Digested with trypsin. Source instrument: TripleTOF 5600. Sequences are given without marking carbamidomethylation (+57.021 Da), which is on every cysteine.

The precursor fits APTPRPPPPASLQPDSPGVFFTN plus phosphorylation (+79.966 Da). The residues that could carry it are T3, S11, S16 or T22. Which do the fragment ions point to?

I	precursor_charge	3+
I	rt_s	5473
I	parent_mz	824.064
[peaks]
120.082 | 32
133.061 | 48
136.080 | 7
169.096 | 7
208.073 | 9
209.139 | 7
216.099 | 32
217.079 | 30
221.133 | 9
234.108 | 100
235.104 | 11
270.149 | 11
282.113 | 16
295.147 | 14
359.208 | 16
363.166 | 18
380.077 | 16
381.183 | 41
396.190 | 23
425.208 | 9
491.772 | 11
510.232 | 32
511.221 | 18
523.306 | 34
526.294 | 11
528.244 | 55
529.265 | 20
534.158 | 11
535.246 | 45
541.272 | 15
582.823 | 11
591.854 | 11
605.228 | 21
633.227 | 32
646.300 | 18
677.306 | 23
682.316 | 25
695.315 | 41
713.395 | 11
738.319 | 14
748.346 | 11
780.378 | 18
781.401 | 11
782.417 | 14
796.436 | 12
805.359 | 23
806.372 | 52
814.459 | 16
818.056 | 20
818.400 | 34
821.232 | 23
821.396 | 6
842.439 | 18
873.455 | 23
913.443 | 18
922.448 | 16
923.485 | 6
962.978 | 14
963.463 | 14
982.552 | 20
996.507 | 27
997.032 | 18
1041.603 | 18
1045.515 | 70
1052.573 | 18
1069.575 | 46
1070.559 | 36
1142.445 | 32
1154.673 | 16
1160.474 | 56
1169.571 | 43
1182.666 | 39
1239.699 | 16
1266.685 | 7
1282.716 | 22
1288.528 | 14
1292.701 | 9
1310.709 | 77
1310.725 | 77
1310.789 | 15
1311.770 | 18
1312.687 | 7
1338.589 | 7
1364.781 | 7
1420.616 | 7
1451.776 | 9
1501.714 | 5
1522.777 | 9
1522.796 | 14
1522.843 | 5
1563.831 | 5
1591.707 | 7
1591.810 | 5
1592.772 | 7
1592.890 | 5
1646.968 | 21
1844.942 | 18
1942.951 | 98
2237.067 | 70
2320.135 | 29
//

b11 at 1069.575, y10 at 1160.474 and b13 at 1310.725 will fit S16 but will not fit S11. There is a fit between y2 at 234.108, b20(2+) at 1045.515 and b19 at 1942.951 and S16, and none between y2 at 234.108, b20(2+) at 1045.515 and b19 at 1942.951 and T22. Localization to S16 is in line with b11 at 1069.575, y10 at 1160.474 and b13 at 1310.725; localization to T3 is not. The site is S16, that is, APTPRPPPPASLQPDS[Phospho]PGVFFTN.

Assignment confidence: firm, 99%
Fragment matches: 133.06 (y1), 234.11 (y2), 381.18 (y3), 528.24 (y4), 781.40 (y7), 1160.47 (y10), 1288.53 (y11), 169.10 (b2), 270.15 (b3), 523.31 (b5), 359.21 (b7(2+)), 814.46 (b8), 982.55 (b10), 491.77 (b10(2+)), 1069.58 (b11), 1182.67 (b12), 1310.73 (b13), 1522.80 (b15), 922.45 (b18(2+)), 1942.95 (b19), 1045.52 (b20(2+)), 2237.07 (b21), 1169.57 (b22(2+)), 216.10 (y2-H2O), 217.08 (y2-NH3), 363.17 (y3-H2O), 510.23 (y4-H2O), 511.22 (y4-NH3), 1142.45 (y10-H2O), 796.44 (b8-H2O), 1052.57 (b11-NH3), 526.29 (b11-H2O(2+)), 582.82 (b12-H2O(2+)), 1292.70 (b13-H2O), 1591.81 (b16-H3PO4), 873.46 (b18-H3PO4(2+)), 913.44 (b18-H2O(2+)), 1844.94 (b19-H3PO4), 962.98 (b19-H2O(2+)), 963.46 (b19-NH3(2+)), 996.51 (b20-H3PO4(2+)), 2320.14 (b22-H2O), 1154.67 (a12), 818.06 (p-H2O(3+)), 818.40 (p-NH3(3+)), 295.15 (int FF), 396.19 (int FFT), 534.16 (int PDS[Phospho]PG), 633.23 (int PDS[Phospho]PGV), 120.08 (imm F)